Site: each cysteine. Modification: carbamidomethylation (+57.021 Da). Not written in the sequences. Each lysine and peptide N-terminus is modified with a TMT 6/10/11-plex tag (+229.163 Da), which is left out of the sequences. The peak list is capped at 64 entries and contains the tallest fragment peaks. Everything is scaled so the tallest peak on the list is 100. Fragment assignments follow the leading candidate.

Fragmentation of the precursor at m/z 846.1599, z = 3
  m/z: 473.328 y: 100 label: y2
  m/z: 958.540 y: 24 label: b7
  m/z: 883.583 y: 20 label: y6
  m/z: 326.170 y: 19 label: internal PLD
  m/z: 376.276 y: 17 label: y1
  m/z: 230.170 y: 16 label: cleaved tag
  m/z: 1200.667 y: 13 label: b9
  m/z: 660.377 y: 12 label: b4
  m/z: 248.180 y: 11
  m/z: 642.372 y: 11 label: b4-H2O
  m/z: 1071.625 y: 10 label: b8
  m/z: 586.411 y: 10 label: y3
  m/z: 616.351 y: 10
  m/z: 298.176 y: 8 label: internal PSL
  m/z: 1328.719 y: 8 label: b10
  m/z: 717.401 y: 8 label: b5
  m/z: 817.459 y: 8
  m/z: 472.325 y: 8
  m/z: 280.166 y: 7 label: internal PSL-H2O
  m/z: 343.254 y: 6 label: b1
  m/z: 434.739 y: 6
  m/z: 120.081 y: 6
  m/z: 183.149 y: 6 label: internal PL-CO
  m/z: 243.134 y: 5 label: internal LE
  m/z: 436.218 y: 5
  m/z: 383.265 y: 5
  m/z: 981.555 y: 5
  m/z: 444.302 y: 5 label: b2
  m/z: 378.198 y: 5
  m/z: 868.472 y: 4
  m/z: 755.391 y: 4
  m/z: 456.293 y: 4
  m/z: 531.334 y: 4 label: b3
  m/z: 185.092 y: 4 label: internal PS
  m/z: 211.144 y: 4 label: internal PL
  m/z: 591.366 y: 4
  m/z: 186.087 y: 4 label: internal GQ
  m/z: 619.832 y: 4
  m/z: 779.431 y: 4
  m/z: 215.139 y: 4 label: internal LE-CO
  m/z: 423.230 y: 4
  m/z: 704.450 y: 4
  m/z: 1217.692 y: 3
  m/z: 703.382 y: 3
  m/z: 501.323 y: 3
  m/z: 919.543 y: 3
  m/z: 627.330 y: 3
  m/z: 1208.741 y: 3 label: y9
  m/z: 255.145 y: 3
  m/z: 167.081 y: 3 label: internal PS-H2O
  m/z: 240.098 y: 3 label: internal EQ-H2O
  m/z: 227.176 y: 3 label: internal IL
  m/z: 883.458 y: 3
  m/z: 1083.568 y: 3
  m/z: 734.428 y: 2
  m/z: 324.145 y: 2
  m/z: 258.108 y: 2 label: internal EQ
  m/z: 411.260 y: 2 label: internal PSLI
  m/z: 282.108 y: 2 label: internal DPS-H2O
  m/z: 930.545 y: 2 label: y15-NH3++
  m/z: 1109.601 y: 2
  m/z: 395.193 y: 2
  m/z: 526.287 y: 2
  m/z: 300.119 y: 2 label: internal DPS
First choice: ITSEGQILEQPLDPSLIPK (confidence 0.99)
Mods: only the fixed ones; Elemental formula: C109[13C]8H196N24[15N]2O35; Theoretical neutral mass: 2535.4566 Da; Explained intensity: 72%; Backbone bonds with an ion: 13 of 18; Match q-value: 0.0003; Measured neutral mass: 2535.458 Da; Stretches of unproven order: Q6-I7, P11-D13, P14-L16

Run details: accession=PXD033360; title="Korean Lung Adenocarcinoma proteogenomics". Sampled organism(s): Homo sapiens. Sample details: material: lung tissue; clinical group: never-smoker lung adenocarcinoma without EGFR or ALK alteration; extract: tryptic peptides, high-pH reversed-phase fraction, global proteome; fraction: 12. Proteins were subjected to digestion with trypsin. Precursors were fragmented using HCD; instrument: Q Exactive.